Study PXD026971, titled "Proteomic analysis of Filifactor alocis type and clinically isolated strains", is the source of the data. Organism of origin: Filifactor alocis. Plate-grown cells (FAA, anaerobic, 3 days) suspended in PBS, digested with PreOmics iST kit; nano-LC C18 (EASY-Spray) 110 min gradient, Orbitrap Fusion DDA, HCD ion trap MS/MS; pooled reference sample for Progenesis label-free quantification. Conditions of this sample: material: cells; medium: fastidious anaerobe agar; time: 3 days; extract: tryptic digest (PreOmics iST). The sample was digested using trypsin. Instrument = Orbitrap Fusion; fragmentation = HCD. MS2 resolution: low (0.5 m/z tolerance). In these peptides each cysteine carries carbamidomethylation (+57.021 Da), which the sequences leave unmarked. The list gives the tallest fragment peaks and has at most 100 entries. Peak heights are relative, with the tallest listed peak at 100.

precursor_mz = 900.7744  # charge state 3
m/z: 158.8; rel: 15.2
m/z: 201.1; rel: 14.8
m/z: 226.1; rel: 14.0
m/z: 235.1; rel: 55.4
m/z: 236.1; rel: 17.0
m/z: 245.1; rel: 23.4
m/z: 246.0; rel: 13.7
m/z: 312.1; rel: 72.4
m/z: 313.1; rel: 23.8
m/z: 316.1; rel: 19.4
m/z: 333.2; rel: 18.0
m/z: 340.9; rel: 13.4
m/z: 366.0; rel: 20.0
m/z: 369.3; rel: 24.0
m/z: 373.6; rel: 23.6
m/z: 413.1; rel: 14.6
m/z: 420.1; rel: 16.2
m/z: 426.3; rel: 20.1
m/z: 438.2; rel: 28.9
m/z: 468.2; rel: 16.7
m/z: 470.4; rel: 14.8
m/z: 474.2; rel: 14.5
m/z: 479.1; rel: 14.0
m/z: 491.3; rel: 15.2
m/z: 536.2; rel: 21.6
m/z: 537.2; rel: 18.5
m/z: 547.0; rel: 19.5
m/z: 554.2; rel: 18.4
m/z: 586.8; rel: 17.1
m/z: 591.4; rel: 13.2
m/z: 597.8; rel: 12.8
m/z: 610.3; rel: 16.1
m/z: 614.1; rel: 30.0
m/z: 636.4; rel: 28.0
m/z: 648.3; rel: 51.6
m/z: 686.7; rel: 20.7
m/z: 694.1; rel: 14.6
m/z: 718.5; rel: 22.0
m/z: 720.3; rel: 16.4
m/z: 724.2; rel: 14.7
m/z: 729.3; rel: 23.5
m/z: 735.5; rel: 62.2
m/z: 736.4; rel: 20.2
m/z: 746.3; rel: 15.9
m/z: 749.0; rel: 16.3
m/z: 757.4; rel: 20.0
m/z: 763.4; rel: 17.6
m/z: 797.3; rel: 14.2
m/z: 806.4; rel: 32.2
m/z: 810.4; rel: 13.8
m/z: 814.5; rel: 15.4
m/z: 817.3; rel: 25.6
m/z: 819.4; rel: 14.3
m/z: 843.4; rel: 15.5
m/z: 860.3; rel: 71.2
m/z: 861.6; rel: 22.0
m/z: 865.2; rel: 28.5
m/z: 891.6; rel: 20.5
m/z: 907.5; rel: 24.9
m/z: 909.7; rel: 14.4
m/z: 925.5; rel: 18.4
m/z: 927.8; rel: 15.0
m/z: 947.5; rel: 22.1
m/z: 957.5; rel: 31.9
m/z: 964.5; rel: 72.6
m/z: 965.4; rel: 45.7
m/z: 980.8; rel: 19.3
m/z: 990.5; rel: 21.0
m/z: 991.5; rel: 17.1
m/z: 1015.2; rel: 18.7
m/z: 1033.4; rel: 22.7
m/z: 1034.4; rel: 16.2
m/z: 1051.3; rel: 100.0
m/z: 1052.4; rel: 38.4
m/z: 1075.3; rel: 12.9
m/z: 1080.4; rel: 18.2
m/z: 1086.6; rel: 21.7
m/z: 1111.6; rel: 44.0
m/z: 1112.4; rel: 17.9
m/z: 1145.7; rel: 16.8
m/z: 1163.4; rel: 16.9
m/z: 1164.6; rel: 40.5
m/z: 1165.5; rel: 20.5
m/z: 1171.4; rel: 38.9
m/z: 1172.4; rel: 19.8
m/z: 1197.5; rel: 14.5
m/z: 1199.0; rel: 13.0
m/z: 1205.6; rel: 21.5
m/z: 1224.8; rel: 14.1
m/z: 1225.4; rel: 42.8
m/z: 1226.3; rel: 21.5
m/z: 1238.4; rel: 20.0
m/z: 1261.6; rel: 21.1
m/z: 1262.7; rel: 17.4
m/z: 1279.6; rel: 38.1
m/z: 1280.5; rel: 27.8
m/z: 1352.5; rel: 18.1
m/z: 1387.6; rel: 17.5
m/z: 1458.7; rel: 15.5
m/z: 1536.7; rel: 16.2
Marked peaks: 438.2 -> y3+ | 648.3 -> y5+ | 735.5 -> y6+ | 806.4 -> y7+ | 907.5 -> y8+ | 964.5 -> y9+ | 1051.3 -> y10+ | 1164.6 -> y11+ | 1279.6 -> y12+ | 235.1 -> b2+ | 610.3 -> b5+ | 757.4 -> b6+ | 1111.6 -> b10+ | 1225.4 -> b11+ | 1536.7 -> b14+ | 1197.5 -> a11+ | 736.4 -> y6+ isotope | 965.4 -> y9+ isotope | 1052.4 -> y10+ isotope | 1112.4 -> b10+ isotope | 1165.5 -> y11+ isotope | 1226.3 -> b11+ isotope | 1280.5 -> y12+ isotope
Proposed peptide: AYMPM(ox)FGSPLNPVDISGTASPIQYK 0.90; alternatively AYM(ox)PMFGSPLNPVDISGTASPIQYK 0.10
The peaks do not settle the modification site.
PTMs: oxidation on M5; Molecular formula: C122H186N28O37S2; Precursor mass error: +1.4 ppm; Cleavages seen: 14 of 24; From protein: CoA binding domain protein (HMPREF0389_00226, D6GRM0); Protein positions: 349-373; Taxon: Filifactor alocis; Observed mass: 2699.301 Da; Order taken from the database: A1-Y2, M3-M5, G7-L10, P12-V13, P21-I22, Q23-K25